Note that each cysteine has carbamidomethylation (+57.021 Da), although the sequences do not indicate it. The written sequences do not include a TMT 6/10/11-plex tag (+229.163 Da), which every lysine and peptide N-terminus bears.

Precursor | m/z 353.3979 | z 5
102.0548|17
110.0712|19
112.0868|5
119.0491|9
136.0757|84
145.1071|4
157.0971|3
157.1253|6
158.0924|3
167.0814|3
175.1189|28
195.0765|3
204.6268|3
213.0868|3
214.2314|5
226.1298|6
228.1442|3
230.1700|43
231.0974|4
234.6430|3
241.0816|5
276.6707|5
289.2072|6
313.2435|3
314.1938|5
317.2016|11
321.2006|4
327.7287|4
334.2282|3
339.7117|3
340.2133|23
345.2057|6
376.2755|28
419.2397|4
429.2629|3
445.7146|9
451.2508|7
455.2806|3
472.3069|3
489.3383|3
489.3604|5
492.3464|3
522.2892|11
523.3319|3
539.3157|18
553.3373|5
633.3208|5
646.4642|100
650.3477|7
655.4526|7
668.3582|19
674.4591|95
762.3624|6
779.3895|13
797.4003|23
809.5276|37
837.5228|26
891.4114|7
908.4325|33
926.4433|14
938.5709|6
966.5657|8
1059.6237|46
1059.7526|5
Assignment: SKYEEEAHRR
Confidence: confident
PTMs: only the fixed ones
Formula: C70[13C]8H125N21[15N]2O23
Calculated mass: 1761.9528 Da
Error: +0.2 ppm
Explained intensity: 72%
Protein's organism: Homo sapiens
Neutral mass: 1761.953 Da
Annotated peaks: 646.46 (a2) | 674.46 (b2) | 136.08 (imm(Y)) | 230.17 (intact tag) | 809.53 (a3) | 908.43 (y7-18) | 175.12 (y1) | 837.52 (b3) | 797.40 (y6) | 110.07 (imm(H)) | 668.36 (y5) | 539.32 (y4) | 102.05 (imm(E)) | 926.44 (y7) | 779.39 (y6-18) | 317.20 (b1) | 522.29 (y4-17) | 966.57 (b4) | 451.25 (y3-17) | 650.35 (y5-18) | 938.57 (a4) | 226.13 (y3-17(2+)) | 289.21 (a1) | 112.09 (imm(R-17)) | 314.19 (y2-17) | 234.64 (y3(2+)) | 158.09 (y1-17)

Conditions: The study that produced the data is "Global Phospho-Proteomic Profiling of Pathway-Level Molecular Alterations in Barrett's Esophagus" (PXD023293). The sample analysed here came from Homo sapiens. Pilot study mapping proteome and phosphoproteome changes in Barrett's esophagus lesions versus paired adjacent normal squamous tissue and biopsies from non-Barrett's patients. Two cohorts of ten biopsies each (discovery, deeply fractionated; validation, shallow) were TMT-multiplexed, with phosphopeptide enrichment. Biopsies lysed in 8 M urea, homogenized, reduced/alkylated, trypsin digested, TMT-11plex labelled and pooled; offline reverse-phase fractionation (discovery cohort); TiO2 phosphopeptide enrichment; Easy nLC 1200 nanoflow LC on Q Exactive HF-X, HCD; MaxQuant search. The sample: material: esophageal biopsy; multiplexed: Barrett's esophagus, paired adjacent normal and non-Barrett's control biopsies. Protein digestion was performed with trypsin. Recorded on Q Exactive HF-X. Multiply charged fragments may be listed at their singly charged m/z, since the data were charge-deconvoluted.